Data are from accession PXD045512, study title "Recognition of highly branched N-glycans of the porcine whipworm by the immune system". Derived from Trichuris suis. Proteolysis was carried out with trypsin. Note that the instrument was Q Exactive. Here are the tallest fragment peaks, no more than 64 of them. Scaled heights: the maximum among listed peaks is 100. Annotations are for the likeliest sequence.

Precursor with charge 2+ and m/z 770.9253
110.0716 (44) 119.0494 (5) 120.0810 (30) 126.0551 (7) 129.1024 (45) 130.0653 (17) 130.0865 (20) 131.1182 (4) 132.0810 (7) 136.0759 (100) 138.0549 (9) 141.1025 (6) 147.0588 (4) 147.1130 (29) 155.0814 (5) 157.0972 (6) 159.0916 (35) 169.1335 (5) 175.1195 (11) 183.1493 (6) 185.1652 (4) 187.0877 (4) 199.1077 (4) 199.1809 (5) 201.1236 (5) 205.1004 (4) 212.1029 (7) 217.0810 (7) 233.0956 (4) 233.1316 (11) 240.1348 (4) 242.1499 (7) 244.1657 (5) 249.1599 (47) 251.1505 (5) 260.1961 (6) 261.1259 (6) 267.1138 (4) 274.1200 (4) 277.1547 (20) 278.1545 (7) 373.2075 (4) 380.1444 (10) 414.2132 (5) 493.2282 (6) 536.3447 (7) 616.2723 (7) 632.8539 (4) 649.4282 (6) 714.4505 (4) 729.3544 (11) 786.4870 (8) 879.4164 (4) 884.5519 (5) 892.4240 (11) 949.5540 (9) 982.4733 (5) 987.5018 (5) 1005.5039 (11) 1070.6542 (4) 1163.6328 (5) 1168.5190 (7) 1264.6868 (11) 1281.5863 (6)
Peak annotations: y(1) = 147.1130, y(2) = 260.1961, y(4) = 536.3447, y(5) = 649.4282, y(6) = 786.4870, y(7) = 949.5540, y(9) = 1163.6328, y(10) = 1264.6868, y(10)²⁺ = 632.8539, b(2) = 277.1547, b(4) = 493.2282, b(7) = 892.4240, b(8) = 1005.5039, y(1)-H2O = 129.1024, y(1)-NH3 = 130.0865, b(8)-H2O = 987.5018, a(2) = 249.1599, int. TD = 217.0810, int. HI = 251.1505, int. YHI = 414.2132, H immonium = 110.0716, Y immonium = 136.0759
Peptide candidates: {"YLTDVYHIYLLK": "confident, 99%"}
PTMs: none
Molecular formula: C76H113N15O19
Explained intensity: 57%
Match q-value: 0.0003
Protein: Aspartate aminotransferase (M513_05696, A0A085M886)
Location: 362-373
Organism: Trichuris suis
Precursor neutral mass: 1539.836 Da
Residues whose order the peaks leave open: Y1-L2, Y9-L10